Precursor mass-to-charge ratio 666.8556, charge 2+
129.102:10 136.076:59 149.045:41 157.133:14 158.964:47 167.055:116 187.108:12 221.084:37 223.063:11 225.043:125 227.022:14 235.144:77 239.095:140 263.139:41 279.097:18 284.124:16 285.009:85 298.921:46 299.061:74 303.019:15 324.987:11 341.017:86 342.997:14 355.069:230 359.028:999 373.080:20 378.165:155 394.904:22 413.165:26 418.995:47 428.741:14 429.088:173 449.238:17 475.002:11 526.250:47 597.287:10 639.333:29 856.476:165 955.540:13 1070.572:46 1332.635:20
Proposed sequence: VYDVPADELIAK (0.90)
Modified residues: none
Molecular formula: C61H97N13O20
Error: -0.5 ppm
Intensity explained: 18%
Bonds covered: 3 of 11
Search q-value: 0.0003
Protein: Small ribosomal subunit protein eS19 (rps19e, A0A060HNG4)
Organism: Nitrososphaera viennensis
Order not shown by the fragments: V1-Y2, P5-K12
Ion assignments:
* 129.102 = y1-H2O
* 136.076 = Imm-Y
* 235.144 = a2
* 263.139 = b2
* 378.165 = b3
* 428.741 = y8++
* 856.476 = y8
* 955.540 = y9
* 1070.572 = y10

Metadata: Material from Nitrososphaera viennensis EN76 was analysed. Experimental condition: strain: EN76; material: membrane fraction; medium: freshwater medium with ammonium chloride and pyruvate; setting: continuous bioreactor culture; extract: n-dodecyl-beta-D-maltoside solubilised membrane proteins, gel bands. Protease for the digest: trypsin. Instrument used: Q Exactive HF. Multiply charged fragments may be listed at their singly charged m/z, since the data were charge-deconvoluted.